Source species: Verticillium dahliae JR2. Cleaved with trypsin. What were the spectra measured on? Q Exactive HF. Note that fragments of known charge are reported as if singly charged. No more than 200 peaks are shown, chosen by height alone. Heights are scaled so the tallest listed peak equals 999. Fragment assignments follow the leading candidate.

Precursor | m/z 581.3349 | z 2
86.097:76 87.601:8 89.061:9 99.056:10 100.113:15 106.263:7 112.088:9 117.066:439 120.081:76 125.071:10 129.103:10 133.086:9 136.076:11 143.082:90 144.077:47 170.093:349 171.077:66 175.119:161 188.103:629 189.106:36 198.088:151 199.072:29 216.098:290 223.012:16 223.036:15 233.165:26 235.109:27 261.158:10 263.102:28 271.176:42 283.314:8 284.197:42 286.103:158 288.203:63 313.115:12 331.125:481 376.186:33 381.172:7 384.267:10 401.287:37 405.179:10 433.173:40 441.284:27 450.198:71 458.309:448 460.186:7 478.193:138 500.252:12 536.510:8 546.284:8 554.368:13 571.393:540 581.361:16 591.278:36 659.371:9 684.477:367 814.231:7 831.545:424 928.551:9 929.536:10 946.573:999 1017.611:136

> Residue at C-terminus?
The residue is arginine (R).

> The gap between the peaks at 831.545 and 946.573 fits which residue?
The distance between the peaks is 115.028, which fits the residue mass of aspartate (D), 115.027.

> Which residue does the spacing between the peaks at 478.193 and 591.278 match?
Taking the difference yields 113.085, in agreement with leucine or isoleucine (L/I), residue mass 113.084.

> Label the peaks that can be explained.
175.119 y1 | 288.203 y2 | 401.287 y3 | 458.309 y4 | 571.393 y5 | 684.477 y6 | 831.545 y7 | 946.573 y8 | 1017.611 y9 | 216.098 b2 | 331.125 b3 | 478.193 b4 | 591.278 b5 | 271.176 y2-NH3 | 441.284 y4-NH3 | 554.368 y5-NH3 | 198.088 b2-H2O | 313.115 b3-H2O | 460.186 b4-H2O | 117.066 a1 | 188.103 a2 | 450.198 a4 | 233.165 internal-FL-CO | 235.109 internal-DF-CO | 261.158 internal-FL | 263.102 internal-DF | 284.197 internal-LLG | 376.186 internal-DFL | 86.097 imm. L/I | 112.088 imm. R-NH3 | 120.081 imm. F | 189.106 a2 isotope

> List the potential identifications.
{"[Carbamidomethyl]-SADFLLGLLR": "90%"}

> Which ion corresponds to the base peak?
Ion: y8. m/z: 946.573. Corresponds to the last 8 residues (DFLLGLLR), charge 1+.

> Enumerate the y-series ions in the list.
y1, y2, y3, y4, y5, y6, y7, y8 and y9.